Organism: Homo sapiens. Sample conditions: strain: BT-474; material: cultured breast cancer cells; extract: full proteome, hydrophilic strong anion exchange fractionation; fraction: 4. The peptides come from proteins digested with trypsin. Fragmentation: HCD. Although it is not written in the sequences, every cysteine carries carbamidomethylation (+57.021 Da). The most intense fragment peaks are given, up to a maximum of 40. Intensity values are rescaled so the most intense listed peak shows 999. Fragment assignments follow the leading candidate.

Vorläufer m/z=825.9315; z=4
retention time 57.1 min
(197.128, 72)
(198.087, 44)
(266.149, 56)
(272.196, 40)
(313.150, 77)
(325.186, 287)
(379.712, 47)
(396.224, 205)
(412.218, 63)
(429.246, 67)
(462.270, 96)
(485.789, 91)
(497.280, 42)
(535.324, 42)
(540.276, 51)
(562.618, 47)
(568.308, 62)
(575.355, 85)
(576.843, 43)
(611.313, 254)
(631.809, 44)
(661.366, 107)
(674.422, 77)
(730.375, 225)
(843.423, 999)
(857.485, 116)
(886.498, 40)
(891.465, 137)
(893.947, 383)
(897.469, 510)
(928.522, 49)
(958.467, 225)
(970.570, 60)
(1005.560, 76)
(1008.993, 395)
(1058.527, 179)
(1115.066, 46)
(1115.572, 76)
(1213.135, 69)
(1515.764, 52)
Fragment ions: 197.13 internal PV, 198.09 b2-H2O, 266.15 internal APP, 313.15 b3, 325.19 internal PVQ, 396.22 internal APVQ, 412.22 b4, 462.27 internal PPAPV, 497.28 y5, 540.28 b5, 562.62 y16³⁺, 575.36 internal PPAPVI, 611.31 b6, 730.38 y14²⁺, 843.42 y16²⁺, 893.95 y17²⁺, 897.47 y26³⁺, 958.47 y18²⁺, 1008.99 y19²⁺, 1058.53 y20²⁺, 1115.07 y21²⁺, 1115.57 y21²⁺ M+1, 1213.14 y23²⁺
Top hit: [+43.0058]-TAPVQAPPAPVIVTETPEPAMTSGVYRPPGAR (0.90)
Modifications: carbamylation on the N-terminus; Chemical formula: C146H234N40O45S; Precursor error: -0.1 ppm; Protein: Protein CDV3 homolog (CDV3, Q9UKY7); Residues: 144-175; Protein's organism: Homo sapiens; Neutral mass: 3299.697 Da